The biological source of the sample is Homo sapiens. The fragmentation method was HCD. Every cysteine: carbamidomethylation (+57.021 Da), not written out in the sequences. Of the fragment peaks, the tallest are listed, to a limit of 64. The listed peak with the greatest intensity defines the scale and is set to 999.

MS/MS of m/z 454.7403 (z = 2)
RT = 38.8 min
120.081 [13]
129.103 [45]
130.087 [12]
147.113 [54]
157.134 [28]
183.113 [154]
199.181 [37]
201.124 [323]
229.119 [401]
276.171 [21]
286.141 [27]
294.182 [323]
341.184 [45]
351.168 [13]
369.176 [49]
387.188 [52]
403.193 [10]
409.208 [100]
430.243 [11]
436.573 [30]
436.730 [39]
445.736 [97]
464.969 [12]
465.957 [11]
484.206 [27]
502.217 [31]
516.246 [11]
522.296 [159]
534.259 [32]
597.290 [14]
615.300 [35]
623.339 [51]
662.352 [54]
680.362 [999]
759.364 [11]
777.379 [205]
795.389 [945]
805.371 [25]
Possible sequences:
* LDGTLDFK (prob. 99%)
Modified residues: none | Calculated mass: 907.4651 Da | Explained intensity: 88% | Source protein: Recoverin (RCVRN, P35243) | Position in protein: 77-84 | Organism: Homo sapiens | Order not shown by the fragments: none
Ions assigned:
- 120.081: F immonium
- 129.103: y1-H2O
- 130.087: y1-NH3
- 147.113: y1
- 201.124: a2
- 229.119: b2
- 276.171: y2-H2O
- 286.141: b3
- 294.182: y2
- 369.176: b4-H2O
- 387.188: b4
- 409.208: y3
- 445.736: parent-H2O^2
- 522.296: y4
- 597.290: b6-H2O
- 615.300: b6
- 623.339: y5
- 662.352: y6-H2O
- 680.362: y6
- 777.379: y7-H2O
- 795.389: y7